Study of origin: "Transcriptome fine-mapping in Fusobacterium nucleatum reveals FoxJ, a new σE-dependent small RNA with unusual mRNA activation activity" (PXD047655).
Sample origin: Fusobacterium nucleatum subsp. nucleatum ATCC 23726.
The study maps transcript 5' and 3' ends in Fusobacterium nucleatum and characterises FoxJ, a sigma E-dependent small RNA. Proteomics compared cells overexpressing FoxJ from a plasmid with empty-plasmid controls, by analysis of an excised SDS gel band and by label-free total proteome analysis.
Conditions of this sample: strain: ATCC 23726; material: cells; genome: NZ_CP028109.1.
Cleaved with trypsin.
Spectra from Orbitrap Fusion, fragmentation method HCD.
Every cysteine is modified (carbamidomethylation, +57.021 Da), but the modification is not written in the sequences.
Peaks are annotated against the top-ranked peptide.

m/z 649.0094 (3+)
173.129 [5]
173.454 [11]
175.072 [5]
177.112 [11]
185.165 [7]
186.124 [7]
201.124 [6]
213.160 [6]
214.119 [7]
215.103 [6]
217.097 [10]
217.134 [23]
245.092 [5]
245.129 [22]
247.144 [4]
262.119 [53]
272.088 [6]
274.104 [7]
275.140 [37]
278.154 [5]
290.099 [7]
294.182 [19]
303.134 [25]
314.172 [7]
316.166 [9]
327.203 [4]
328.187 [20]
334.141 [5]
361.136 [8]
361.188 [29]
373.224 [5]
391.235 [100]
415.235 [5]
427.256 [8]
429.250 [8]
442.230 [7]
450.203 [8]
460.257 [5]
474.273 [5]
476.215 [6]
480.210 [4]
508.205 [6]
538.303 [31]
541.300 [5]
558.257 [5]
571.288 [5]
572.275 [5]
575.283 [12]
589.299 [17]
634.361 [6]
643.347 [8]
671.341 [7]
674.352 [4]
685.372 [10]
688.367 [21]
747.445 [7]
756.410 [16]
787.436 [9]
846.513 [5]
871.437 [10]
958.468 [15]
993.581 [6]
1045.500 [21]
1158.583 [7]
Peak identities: 294.182 [y2] | 391.235 [y3] | 538.303 [y4] | 685.372 [y5] | 756.410 [y6] | 871.437 [y7] | 958.468 [y8] | 1045.500 [y9] | 1158.583 [y10] | 262.119 [b2] | 361.188 [b3] | 474.273 [b4] | 589.299 [b5] | 688.367 [b6] | 787.436 [b7] | 373.224 [y3-18] | 245.092 [b2-17] | 571.288 [b5-18] | 572.275 [b5-17] | 671.341 [b6-17] | 173.129 [int(LS-28)] | 175.072 [int(SS)] | 185.165 [int(VI-28)] | 186.124 [int(NV-28)] | 201.124 [int(LS)] | 213.160 [int(VI)] | 214.119 [int(NV)] | 215.103 [int(DV)] | 217.134 [int(FP-28)] | 245.129 [int(FP)] | 272.088 [int(SSD-18)] | 274.104 [int(SDA)] | 290.099 [int(SSD)] | 314.172 [int(DVV)] | 327.203 [int(NVI)] | 328.187 [int(VID)] | 334.141 [int(DAF)] | 361.136 [int(SSDA)] | 427.256 [int(VIDV)] | 442.230 [int(NVID)]
Hits:
#1 FNVIDVVLSSDAFFPFK (prob. 0.99)
PTMs: none
Precursor mass error: +1.6 ppm
Matched intensity: 73%
Cleavages seen: 14 of 16
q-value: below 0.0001
Protein match: Bifunctional purine biosynthesis protein PurH (purH, D5RA24)